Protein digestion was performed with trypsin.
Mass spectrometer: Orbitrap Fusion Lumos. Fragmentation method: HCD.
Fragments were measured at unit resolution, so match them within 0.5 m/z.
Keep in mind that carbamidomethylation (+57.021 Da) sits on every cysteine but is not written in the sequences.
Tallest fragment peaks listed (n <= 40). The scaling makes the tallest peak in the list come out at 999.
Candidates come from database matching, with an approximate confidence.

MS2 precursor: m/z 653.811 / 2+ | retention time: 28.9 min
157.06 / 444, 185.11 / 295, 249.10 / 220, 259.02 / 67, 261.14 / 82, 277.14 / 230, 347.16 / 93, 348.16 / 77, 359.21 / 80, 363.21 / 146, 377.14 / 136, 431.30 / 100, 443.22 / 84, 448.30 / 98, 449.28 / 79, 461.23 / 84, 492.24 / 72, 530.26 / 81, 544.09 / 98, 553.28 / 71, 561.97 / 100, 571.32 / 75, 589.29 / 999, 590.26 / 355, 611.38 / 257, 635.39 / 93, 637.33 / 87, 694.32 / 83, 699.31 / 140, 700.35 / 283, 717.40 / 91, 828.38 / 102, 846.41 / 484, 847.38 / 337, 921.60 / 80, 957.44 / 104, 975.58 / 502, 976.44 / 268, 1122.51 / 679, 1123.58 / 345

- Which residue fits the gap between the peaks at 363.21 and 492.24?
  The gap amounts to 129.03; the matching residue is glutamate (E) at residue mass 129.04.

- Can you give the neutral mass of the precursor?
  (m/z − 1.00728) × 2 = 1305.607 Da.

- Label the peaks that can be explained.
  m/z 363.21: y_3
m/z 492.24: y_4
m/z 589.29: y_5
m/z 717.40: y_6
m/z 359.21: y_6++
m/z 846.41: y_7
m/z 975.58: y_8
m/z 1122.51: y_9
m/z 561.97: y_9++
m/z 185.11: b_2
m/z 461.23: b_4
m/z 259.02: y_2-NH3
m/z 571.32: y_5-H2O
m/z 699.31: y_6-H2O
m/z 828.38: y_7-H2O
m/z 957.44: y_8-H2O
m/z 443.22: b_4-H2O
m/z 157.06: a_2
m/z 700.35: b_6-H2O or y_6-NH3
m/z 847.38: y_7 isotope
m/z 976.44: y_8 isotope
m/z 1123.58: y_9 isotope

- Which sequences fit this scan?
  * ALFEEQPESEK, 99%

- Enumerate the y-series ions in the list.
  y3, y4, y5, y6, y7, y8 and y9.

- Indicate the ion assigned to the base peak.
  The signal at m/z 589.29 is annotated y_5: the last 5 residues (PESEK), charge 1+.